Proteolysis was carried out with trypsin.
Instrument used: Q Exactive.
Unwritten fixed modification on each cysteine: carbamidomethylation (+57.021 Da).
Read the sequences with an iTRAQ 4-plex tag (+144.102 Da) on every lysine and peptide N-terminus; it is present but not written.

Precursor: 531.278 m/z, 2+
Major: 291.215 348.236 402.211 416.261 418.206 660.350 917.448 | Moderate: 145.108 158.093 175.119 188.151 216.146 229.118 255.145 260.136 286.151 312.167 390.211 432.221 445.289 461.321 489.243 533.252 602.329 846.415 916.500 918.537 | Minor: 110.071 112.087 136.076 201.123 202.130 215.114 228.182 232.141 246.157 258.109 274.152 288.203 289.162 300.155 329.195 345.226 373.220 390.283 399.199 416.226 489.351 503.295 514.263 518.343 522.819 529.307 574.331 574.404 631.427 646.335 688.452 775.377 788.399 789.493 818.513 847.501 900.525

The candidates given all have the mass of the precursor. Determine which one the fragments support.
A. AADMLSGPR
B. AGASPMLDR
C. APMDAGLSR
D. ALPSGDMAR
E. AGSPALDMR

(A)
For the b and y ions, the match counts are 11 for A, 3 for B, 4 for C, 4 for D and 3 for E.

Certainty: confident
Interpreted peaks: immonium R-NH3 112.087 | tag ion 145.108 | y1-NH3 158.093 | y1 175.119 | a1 188.151 | b1 216.146 | y2-NH3 255.145 | y3-NH3 312.167 | y3 329.195 | y4-NH3 399.199 | b3 402.211 | y4 416.226 | y5 529.307 | b4 533.252 | b5 646.335 | y6 660.350 | y7 775.377 | y8 846.415